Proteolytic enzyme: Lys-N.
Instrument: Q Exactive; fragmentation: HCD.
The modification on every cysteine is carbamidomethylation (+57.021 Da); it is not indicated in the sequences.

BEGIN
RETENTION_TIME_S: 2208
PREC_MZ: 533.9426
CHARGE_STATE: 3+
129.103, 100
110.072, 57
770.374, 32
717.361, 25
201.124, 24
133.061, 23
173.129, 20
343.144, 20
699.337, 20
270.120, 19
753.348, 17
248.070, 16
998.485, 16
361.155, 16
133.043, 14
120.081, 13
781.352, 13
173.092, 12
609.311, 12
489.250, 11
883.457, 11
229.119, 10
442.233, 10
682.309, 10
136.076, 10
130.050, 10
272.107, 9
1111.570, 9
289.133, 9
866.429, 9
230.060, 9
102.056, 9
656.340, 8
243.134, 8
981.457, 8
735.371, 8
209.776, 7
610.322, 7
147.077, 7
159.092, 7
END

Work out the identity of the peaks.
imm. H (110.072), imm. C(cam) (133.043), y1 (133.061), int SI-CO (173.129), int SI (201.124), int LD (229.119), int CS-H2O (230.060), int CS (248.070), y2 (270.120), b2-NH3 (272.107), b2 (289.133), int CSI-H2O (343.144), int CSI (361.155), y7^2 (442.233), b4 (489.250), b10^2 (609.311), y11^2 (656.340), y5-NH3 (682.309), y5 (699.337), b6 (717.361), y6-NH3 (753.348), y6 (770.374), y7-NH3 (866.429), y7 (883.457), y8-NH3 (981.457), y8 (998.485), y9 (1111.570)

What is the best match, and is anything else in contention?
KCSILDIACRIHN, 99%

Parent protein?
Uncharacterized protein (BOX15_Mlig006455g3, A0A267DDF3), residues 103 to 115 (not unique: other genes encoding it, 3).

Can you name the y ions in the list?
y1, y2, y5, y6, y7, y8, y9 and y11.

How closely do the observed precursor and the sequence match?
The calculated m/z equals 533.9413; accordingly, the error equals +2.4 ppm.

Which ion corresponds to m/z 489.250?
The ion b4 gives the peak at m/z 489.250; it corresponds to the first 4 residues (KCSI), charge 1+.